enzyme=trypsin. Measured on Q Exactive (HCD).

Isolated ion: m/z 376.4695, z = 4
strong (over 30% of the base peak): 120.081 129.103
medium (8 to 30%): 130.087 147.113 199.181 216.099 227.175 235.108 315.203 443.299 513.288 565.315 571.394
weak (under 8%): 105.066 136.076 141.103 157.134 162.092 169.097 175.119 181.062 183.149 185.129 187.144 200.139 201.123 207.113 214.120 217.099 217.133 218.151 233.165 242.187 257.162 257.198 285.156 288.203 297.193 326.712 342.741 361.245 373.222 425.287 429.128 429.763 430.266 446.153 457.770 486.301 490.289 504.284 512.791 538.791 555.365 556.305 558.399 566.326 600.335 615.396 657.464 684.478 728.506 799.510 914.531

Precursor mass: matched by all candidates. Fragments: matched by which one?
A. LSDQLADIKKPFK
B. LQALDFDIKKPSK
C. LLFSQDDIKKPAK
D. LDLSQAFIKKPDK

Answer: C
Count the b and y ions that match: 2 for A, 1 for B, 12 for C and 1 for D.

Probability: 0.99
Fragment annotation: 120.08 = immonium F, 129.10 = y(1)-H2O+, 199.18 = a(2)+, 315.20 = y(3)+, 147.11 = y(1)+, 235.11 = internal FS, 565.32 = y(10)++, 443.30 = y(4)+, 130.09 = y(1)-NH3+, 216.10 = internal SQ, 513.29 = y(9)-NH3++, 571.39 = y(5)+, 227.18 = b(2)+, 207.11 = internal FS-CO, 218.15 = y(2)+, 914.53 = y(8)+, 242.19 = internal IK, 257.20 = internal KK, 342.74 = y(6)++, 169.10 = internal PA, 446.15 = internal SQDD, 425.29 = y(4)-H2O+, 141.10 = internal PA-CO, 297.19 = y(3)-H2O+, 457.77 = y(8)++, 684.48 = y(6)+, 512.79 = y(9)-H2O++, 201.12 = y(2)-NH3+, 799.51 = y(7)+, 556.31 = y(10)-H2O++, 200.14 = y(2)-H2O+, 217.10 = internal FS-H2O